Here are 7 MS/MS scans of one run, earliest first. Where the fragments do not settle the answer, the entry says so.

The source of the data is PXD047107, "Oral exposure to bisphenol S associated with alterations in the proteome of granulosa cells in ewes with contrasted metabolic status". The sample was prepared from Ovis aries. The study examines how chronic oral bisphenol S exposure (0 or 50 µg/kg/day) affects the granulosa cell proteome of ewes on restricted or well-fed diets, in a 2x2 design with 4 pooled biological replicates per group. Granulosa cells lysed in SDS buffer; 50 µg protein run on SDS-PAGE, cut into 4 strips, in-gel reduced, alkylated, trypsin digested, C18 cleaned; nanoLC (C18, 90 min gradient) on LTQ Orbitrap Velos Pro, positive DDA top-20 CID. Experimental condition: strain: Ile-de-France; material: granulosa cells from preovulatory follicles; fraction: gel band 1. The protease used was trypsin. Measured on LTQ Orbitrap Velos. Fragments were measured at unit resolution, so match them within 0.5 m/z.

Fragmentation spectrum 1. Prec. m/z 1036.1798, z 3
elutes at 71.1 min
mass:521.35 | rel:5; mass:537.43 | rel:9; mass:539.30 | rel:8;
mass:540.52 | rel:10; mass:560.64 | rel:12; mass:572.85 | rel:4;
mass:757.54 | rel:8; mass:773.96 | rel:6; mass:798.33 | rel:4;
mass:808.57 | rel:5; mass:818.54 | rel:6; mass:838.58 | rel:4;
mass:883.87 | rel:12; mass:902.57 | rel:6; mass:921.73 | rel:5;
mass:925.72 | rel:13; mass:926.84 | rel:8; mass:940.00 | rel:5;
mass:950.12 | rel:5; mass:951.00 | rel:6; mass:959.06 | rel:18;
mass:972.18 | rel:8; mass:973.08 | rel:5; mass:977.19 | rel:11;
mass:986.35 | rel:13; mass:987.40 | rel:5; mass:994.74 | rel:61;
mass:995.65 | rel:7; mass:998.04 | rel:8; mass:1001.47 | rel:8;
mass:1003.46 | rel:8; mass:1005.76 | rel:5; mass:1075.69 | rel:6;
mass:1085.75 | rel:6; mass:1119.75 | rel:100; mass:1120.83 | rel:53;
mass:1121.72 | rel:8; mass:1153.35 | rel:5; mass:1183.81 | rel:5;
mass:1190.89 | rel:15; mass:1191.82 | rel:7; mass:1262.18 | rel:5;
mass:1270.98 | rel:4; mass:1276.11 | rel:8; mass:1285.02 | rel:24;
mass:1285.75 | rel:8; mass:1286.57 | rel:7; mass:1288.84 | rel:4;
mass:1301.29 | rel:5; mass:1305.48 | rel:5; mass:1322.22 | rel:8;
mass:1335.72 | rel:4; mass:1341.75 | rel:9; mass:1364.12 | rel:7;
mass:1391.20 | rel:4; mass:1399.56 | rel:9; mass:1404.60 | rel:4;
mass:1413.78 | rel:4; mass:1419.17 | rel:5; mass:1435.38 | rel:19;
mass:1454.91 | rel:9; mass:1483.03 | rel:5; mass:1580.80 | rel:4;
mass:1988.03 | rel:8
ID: THAAGTPSEPSATVTVEELAPPPAPTLTVAR + a calcium ion in place of two protons (+37.947 Da) (site open) - 0.40
Observed mass: 3105.518 Da
Interpreted peaks:
y7	757.54
y9 +PA	925.72
y11 +PP	1119.75
y11(2+)	560.64
y12 +A	1190.89
y25(2+)	1285.02
y28(2+) +AGT	1399.56
b6	539.30
b18(2+)	902.57
b19(2+) +L	959.06
b20 +A	1988.03
b20(2+)	994.74
y10-17	1005.76
y23-18(2+)	1183.81
b6-18	521.35
b19-18(2+)	950.12
b27-18(2+)	1322.22
y9 isotope	926.84
y11 isotope	1120.83
y12 isotope	1191.82

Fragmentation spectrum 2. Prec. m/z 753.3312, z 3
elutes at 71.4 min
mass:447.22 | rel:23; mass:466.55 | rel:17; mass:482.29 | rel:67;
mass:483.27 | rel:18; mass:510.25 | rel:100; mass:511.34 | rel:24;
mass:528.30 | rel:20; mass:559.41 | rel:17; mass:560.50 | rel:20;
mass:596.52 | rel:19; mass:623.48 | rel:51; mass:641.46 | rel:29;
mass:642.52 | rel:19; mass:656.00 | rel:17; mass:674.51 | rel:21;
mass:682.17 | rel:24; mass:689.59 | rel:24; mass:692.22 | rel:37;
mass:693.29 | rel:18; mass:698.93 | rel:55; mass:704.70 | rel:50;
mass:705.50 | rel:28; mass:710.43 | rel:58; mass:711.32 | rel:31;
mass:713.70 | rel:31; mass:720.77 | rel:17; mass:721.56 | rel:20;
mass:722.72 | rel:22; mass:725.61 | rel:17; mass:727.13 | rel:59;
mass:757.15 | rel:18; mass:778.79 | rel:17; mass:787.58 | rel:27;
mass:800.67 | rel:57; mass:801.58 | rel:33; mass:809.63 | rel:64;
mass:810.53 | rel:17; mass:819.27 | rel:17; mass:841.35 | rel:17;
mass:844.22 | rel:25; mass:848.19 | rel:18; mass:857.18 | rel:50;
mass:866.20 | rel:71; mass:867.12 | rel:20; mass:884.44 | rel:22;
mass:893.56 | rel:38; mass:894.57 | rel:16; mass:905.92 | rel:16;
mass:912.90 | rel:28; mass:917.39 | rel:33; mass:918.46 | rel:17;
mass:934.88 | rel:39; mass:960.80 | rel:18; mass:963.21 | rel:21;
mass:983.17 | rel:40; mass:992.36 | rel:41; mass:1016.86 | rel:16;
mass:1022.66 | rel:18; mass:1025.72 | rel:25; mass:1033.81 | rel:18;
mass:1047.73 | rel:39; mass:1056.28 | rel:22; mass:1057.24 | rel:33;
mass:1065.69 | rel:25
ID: no reliable match
Observed mass: 2256.972 Da

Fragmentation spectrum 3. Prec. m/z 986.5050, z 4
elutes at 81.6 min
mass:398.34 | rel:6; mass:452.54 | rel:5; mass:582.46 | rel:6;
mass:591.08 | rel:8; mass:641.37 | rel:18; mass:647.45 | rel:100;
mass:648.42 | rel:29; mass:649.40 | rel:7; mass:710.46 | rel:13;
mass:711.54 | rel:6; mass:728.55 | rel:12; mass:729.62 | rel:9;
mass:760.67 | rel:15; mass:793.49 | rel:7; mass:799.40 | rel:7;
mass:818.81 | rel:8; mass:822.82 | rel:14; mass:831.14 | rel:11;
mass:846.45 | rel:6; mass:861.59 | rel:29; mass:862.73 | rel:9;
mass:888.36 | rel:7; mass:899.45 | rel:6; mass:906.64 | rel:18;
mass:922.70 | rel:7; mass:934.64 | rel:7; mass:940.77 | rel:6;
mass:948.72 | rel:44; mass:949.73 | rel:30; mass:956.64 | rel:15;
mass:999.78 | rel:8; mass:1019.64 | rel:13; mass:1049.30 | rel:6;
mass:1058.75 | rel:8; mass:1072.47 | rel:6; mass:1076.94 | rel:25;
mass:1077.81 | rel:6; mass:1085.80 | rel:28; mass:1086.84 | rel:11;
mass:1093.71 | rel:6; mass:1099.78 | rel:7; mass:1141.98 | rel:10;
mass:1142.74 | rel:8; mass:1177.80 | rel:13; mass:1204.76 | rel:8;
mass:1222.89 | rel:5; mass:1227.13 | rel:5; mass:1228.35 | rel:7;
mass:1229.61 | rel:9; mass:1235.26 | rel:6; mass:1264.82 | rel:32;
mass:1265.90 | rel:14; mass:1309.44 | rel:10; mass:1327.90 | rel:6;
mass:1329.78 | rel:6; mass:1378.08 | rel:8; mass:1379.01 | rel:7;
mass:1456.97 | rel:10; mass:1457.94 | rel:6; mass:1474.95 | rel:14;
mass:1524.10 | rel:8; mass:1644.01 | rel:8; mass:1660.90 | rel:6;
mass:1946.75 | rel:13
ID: EGFGHLSPTGNTEFWLGN(deam)EKIHLISTQSTIPYVLR - 0.95
Calculated monoisotopic mass: 3941.9952 Da
Precursor error: -1.1 ppm
Observed mass: 3941.991 Da
Interpreted peaks:
y5	647.45
y6 +I	760.67
y7 +T	861.59
y8 +S	948.72
y10 +TQ	1177.80
y11 +S	1264.82
y12 +I	1378.08
y17(2+)	999.78
y19(2+) +GN(deam)	1085.80
y21(2+) +WL	1235.26
b6	641.37
b7 +S	728.55
b13	1327.90
b14 +F	1474.95
b15 +W	1660.90
b15(2+)	831.14
b26(3+)	956.64
y9-18	1058.75
b7-18	710.46
b12-18(2+)	591.08
b14-18	1456.97
y9 or y19-18(2+)	1076.94
y5 isotope	648.42
b7-18 isotope	711.54
y7 isotope	862.73
y8 isotope	949.73
y11 isotope	1265.90
y12 isotope	1379.01
b14-18 isotope	1457.94

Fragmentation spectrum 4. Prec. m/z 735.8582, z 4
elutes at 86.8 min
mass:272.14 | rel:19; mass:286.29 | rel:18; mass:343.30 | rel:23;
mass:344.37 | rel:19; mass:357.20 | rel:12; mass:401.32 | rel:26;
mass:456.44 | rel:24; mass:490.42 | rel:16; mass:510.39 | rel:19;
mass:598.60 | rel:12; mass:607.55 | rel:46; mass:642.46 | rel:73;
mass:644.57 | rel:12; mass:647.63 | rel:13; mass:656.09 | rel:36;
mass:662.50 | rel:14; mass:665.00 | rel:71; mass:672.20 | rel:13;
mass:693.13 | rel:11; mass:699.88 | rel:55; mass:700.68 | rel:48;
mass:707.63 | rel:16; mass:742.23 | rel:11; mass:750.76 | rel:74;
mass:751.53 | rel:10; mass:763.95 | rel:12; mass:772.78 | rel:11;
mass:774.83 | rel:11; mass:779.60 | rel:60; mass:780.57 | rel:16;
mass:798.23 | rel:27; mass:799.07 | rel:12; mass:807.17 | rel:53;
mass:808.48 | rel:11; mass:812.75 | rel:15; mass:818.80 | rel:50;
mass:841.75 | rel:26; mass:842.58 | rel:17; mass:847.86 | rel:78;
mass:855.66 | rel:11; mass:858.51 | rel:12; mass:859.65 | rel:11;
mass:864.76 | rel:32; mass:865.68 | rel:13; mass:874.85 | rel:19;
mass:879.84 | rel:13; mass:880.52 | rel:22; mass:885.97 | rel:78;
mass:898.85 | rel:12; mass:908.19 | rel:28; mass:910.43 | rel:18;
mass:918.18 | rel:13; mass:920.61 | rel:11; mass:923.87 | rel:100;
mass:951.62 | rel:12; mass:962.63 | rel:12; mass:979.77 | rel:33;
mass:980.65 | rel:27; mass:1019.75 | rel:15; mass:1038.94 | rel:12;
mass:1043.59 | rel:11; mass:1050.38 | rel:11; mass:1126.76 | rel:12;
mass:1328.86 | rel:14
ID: TALDSPSGIDFSDITANSFTVHWIAPR and a sodium ion in place of a proton (+21.982 Da), position not fixed by the fragments - 0.90
Observed mass: 2939.404 Da
Interpreted peaks:
y3 +APR	343.30
y4 +I	456.44
y5 +W	642.46
y6 +H	779.60
y8 +TV	979.77
y9 +F	1126.76
y13(2+)	750.76
y14(2+) +I	807.17
y18(2+)	1050.38
y22(3+)	818.80
y23(3+) +S	847.86
y24(3+) +D	885.97
y25(3+) +L	923.87
b3 +TAL	286.29
b4 +D	401.32
b13(2+)	665.00
y8-17	962.63
b13-18(2+)	656.09
y8(2+) or b10(2+)	490.42
y10(2+) or b12(2+)	607.55
b17-18(2+) or y15-18(2+)	855.66
y15(2+) or b17(2+)	864.76
b18(2+) or y16(2+)	908.19
y6 isotope	780.57

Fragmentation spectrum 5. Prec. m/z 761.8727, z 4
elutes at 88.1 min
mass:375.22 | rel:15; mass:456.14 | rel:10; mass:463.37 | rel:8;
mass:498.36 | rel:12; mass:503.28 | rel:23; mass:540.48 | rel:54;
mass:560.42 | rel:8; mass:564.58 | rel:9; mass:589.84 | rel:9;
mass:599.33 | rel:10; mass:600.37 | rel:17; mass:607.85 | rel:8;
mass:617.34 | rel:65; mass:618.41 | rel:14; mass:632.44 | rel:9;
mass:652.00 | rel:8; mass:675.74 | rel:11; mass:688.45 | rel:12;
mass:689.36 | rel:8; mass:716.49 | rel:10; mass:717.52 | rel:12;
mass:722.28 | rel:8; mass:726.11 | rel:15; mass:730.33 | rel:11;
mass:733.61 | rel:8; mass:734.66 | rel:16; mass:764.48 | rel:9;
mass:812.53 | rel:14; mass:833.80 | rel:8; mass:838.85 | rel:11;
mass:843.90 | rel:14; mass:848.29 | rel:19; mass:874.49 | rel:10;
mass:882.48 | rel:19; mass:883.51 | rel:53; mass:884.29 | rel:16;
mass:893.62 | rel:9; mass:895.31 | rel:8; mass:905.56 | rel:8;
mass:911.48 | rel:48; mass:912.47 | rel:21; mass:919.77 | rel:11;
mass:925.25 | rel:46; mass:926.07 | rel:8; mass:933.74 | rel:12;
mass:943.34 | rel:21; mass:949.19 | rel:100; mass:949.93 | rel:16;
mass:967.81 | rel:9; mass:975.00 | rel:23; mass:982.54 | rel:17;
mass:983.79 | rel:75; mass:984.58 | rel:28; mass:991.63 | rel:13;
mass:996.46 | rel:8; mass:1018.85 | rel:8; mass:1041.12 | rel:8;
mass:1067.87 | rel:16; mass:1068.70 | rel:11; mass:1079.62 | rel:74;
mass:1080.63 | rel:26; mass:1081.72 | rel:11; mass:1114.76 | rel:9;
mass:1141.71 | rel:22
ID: SLAEDFAEQPIKDAVITVPAFFNQAER, carrying a calcium ion in place of two protons (+37.947 Da) at an undetermined site - 0.90
Observed mass: 3043.462 Da
Interpreted peaks:
y3 +AER	375.22
y4 +Q	503.28
y5 +N	617.34
y6 +F	764.48
y7 +F	911.48
y8 +A	982.54
y9 +P	1079.62
y9(2+)	540.48
y10(2+) +V	589.84
y25(3+)	949.19
b16(2+)	883.51
b18(2+) +TV	983.79
b20(2+) +PA	1067.87
y5-18	599.33
b16-18(2+)	874.49
y24(3+) or b17-18(2+)	925.25
y5 isotope	618.41
y7 isotope	912.47
y9 isotope	1080.63

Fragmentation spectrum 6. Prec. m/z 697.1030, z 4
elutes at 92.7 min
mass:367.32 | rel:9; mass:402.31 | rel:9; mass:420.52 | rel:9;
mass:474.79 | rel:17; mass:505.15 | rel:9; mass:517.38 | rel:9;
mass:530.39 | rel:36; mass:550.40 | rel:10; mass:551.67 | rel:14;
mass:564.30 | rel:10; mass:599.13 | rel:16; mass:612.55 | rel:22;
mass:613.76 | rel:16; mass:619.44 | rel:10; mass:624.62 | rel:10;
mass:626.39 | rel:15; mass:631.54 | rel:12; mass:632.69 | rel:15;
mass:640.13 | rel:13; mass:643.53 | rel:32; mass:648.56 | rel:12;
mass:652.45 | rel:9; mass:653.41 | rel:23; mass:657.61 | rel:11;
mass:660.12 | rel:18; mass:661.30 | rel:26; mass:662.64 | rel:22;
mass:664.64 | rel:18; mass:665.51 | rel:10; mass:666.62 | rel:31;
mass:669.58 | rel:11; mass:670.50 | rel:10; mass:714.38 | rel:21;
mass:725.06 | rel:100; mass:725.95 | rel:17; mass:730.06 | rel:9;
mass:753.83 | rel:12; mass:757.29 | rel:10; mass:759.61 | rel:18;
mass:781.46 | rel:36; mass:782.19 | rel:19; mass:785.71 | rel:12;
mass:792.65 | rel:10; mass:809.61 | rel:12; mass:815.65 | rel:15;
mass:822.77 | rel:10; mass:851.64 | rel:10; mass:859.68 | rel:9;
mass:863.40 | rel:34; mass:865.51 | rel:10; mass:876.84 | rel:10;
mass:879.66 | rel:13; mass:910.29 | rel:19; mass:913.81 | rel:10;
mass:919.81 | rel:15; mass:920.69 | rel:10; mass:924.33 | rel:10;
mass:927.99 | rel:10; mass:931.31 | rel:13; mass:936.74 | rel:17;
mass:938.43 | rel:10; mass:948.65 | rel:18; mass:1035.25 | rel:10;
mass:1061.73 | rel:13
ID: IPSKMDFELYLGYEYVTALQNLR plus a sodium ion in place of a proton (+21.982 Da), site not determined - 0.40
Observed mass: 2784.383 Da
Interpreted peaks:
y3 +NLR	402.31
y4 +Q	530.39
y5 +L	643.53
y6 +A	714.38
y7 +T	815.65
y12(2+)	725.06
y13(2+) +L	781.46
y14(2+) +Y	863.40
y15(2+) +L	919.81
b8	948.65
b9 +L	1061.73
b11(2+) +YL	669.58
b15(2+)	936.74

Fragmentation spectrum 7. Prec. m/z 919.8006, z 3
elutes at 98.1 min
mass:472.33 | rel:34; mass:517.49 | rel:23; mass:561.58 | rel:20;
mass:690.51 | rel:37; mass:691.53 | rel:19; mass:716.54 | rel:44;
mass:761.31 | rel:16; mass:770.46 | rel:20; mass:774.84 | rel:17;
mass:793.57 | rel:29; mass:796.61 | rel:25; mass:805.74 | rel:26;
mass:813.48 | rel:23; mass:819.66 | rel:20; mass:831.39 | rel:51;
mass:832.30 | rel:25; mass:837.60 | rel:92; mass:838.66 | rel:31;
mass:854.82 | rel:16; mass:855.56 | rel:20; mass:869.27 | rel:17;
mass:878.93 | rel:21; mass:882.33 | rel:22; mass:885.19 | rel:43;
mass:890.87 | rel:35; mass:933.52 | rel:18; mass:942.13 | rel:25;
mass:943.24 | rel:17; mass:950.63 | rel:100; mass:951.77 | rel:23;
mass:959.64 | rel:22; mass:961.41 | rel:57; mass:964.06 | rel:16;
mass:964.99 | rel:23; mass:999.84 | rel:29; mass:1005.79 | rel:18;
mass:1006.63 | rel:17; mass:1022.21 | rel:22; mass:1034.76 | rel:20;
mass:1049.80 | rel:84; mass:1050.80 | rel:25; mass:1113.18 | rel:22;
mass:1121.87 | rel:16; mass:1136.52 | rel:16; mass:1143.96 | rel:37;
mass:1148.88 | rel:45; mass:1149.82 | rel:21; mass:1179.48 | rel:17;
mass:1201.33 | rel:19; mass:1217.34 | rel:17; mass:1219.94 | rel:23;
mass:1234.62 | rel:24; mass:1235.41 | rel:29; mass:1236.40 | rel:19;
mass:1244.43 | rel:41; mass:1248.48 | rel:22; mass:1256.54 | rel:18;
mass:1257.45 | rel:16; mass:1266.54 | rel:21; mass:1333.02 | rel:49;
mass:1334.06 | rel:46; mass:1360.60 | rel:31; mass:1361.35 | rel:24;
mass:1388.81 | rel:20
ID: VKEDEDDKTVLDLAVVLFETATLR, carrying a calcium ion in place of two protons (+37.947 Da) at an undetermined site - 0.90
Observed mass: 2756.380 Da
Interpreted peaks:
y5	561.58
y6 +E	690.51
y7 +F	837.60
y8 +L	950.63
y9 +V	1049.80
y10 +V	1148.88
y11 +A	1219.94
y12 +L	1333.02
y17(2+)	964.06
y20(2+) +EDD	1143.96
y21(2+) +D	1201.33
b4	472.33
b6 +ED	716.54
b7 +D	831.39
b8 +K	959.64
b14(2+)	805.74
b17(2+) +VVL	961.41
b18(2+) +F	1034.76
y7-18	819.66
b7-18	813.48
b14-18(2+)	796.61
y6 isotope	691.53
b7 isotope	832.30
y7 isotope	838.66
y8 isotope	951.77
y9 isotope	1050.80
y12 isotope	1334.06